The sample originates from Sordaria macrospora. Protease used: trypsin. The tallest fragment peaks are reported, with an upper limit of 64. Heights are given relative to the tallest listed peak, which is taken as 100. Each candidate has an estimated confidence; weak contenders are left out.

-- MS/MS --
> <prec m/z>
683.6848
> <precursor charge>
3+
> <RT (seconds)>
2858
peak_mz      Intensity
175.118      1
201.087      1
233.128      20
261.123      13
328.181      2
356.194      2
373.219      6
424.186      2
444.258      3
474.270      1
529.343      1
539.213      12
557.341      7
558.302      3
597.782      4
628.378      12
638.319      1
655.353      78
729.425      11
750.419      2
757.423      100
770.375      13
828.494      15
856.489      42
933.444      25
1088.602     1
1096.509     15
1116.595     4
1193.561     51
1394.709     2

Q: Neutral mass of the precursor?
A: Taking the proton mass 1.00728 off the m/z and then multiplying by 3 gives 2048.033 Da.

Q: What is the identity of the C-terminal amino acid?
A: R (arginine).

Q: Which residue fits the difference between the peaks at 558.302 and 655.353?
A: The residue matching the gap of 97.051 is proline (P), residue mass 97.053.

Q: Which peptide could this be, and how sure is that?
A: RVTSLAEVPYYDPNAPTR
Confidence: secure, 99%

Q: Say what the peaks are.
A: {"175.118": "y1+", "373.219": "y3+", "558.302": "y5+", "655.353": "y6+", "328.181": "y6++", "770.375": "y7+", "933.444": "y8+", "1096.509": "y9+", "1193.561": "y10+", "444.258": "b4+", "557.341": "b5+", "628.378": "b6+", "757.423": "b7+", "856.489": "b8+", "1116.595": "b10+", "1394.709": "b12+", "356.194": "y3-NH3+", "638.319": "y6-NH3+", "529.343": "a5+", "729.425": "a7+", "828.494": "a8+", "201.087": "internal AE", "233.128": "internal PY-CO", "261.123": "internal PY", "424.186": "internal PYY", "539.213": "internal PYYD"}

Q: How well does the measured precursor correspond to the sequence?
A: Theoretical m/z = 683.6848, thus error = -0.1 ppm.

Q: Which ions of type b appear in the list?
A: b4, b5, b6, b7, b8, b10 and b12.

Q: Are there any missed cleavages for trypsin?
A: Yes, 1: after R1.